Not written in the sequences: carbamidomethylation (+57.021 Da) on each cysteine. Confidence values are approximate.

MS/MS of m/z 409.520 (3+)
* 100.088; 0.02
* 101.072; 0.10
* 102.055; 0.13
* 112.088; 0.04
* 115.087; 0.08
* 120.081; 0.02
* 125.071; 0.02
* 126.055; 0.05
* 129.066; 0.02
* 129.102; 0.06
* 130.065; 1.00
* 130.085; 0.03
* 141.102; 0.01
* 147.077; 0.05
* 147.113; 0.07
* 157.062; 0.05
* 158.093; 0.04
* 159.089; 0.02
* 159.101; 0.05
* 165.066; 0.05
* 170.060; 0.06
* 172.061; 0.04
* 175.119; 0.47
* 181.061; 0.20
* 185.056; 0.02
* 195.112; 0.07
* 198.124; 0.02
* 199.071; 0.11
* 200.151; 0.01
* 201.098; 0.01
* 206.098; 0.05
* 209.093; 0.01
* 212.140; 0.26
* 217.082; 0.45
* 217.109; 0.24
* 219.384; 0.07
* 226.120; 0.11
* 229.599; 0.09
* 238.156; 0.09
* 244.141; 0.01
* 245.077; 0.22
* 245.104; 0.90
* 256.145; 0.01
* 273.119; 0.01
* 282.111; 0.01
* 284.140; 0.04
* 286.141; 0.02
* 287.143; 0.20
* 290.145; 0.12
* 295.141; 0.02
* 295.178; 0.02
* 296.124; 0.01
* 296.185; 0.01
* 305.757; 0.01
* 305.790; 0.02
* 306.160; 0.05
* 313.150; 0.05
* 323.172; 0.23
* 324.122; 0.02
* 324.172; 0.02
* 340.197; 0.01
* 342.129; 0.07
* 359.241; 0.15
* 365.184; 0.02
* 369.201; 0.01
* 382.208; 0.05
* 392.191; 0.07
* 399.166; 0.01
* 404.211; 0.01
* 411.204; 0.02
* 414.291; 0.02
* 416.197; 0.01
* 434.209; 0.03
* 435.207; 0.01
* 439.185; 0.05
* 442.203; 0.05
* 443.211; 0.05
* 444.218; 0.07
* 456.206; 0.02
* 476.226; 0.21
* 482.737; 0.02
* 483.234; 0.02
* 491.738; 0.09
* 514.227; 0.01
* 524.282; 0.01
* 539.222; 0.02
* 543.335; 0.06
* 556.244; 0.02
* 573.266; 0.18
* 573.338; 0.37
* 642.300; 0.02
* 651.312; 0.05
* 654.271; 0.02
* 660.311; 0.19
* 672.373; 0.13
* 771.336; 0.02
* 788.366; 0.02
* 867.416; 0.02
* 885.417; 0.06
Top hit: DEPPQSPWDR (0.99)
Mods: none | Chemical formula: C53H75N15O19 | Theoretical neutral mass: 1225.5364 Da | Matched intensity: 35% | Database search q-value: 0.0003 | Protein match: Apolipoprotein A-I (APOA1, P02647) | Species: Homo sapiens | Order taken from the database: D1-E2
Fragment matches: 175.119 y1+; 217.082 a2+; 323.172 internal-PPQ; 245.077 b2+; 476.226 y3+; 287.143 y4++; 660.311 y5+; 102.055 E immonium; 290.145 y2+; 101.072 Q immonium; 491.738 y8++; 342.129 b3+; 885.417 y7+; 439.185 b4+; 443.211 y7++; 313.150 internal-PQS; 112.088 R-NH3 immonium; 158.093 y1-NH3+; 434.209 y7-H2O++; 771.336 y6-NH3+; 159.089 W immonium; 483.234 y8-NH3++; 654.271 b6+; 788.366 y6+; 867.416 y7-H2O+; 482.737 y8-H2O++; 642.300 y5-H2O+; 556.244 y4-NH3+; 295.141 internal-PQS-H2O; 324.122 b3-H2O+; 399.166 internal-PWD; 273.119 y2-NH3+

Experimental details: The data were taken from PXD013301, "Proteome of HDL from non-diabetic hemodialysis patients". The sample derives from Homo sapiens. The protein sample was treated with trypsin for digestion. The instrument in this experiment was Q Exactive.